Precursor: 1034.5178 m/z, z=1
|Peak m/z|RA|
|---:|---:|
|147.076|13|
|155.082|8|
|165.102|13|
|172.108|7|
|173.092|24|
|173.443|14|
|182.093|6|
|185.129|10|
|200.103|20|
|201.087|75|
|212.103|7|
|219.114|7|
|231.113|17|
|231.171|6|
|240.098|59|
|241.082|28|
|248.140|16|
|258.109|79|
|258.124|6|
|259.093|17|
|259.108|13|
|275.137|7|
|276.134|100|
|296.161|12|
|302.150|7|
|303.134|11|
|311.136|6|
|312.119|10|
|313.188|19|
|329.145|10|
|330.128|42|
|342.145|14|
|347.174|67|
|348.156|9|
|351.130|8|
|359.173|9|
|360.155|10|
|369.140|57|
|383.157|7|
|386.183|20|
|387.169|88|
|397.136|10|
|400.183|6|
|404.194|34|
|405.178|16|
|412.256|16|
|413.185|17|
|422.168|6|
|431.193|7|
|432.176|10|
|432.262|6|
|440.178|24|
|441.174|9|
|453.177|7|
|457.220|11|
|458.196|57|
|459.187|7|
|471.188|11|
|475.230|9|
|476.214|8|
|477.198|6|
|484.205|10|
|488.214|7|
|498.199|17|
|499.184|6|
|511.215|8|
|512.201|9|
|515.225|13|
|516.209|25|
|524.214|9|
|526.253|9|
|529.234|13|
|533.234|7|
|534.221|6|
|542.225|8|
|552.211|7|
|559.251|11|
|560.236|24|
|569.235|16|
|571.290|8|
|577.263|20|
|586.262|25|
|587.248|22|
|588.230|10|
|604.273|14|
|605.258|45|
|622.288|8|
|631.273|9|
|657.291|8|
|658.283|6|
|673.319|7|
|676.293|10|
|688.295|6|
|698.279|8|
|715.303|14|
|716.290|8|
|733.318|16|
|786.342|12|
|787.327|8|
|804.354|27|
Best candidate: AEEQFQALV 99%
Elemental formula: C46H71N11O16
Explained intensity: 36%
Bonds covered: 5 of 8
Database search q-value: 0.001
Source protein: Golgin subfamily B member 1 (GOLGB1, Q14789)
Precursor neutral mass: 1033.511 Da
Assignments:
y2	231.171
b2	201.087
b3	330.128
b5	605.258
b6	733.318
b7	804.354
y4-H2O	412.256
b4-H2O	440.178
b5-H2O	587.248
b5-NH3	588.230
b6-H2O	715.303
b6-NH3	716.290
b7-H2O	786.342
b7-NH3	787.327
a2	173.092
a5	577.263
int(QAL)	313.188
int(FQA)	347.174
int(EQF-H2O)	387.169
int(QFQ)	404.194
int(EQF)	405.178
int(QFQA)	475.230
int(EQFQ)	533.234
int(EEQF)	534.221

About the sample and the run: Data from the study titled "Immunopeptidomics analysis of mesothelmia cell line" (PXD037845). Source organism: Homo sapiens. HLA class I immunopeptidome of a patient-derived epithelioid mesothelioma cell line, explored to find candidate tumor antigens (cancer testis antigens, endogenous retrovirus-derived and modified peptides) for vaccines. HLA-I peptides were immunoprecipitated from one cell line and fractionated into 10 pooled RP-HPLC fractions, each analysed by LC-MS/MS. Undigested sample; no protease applied. MS instrument: Orbitrap Fusion.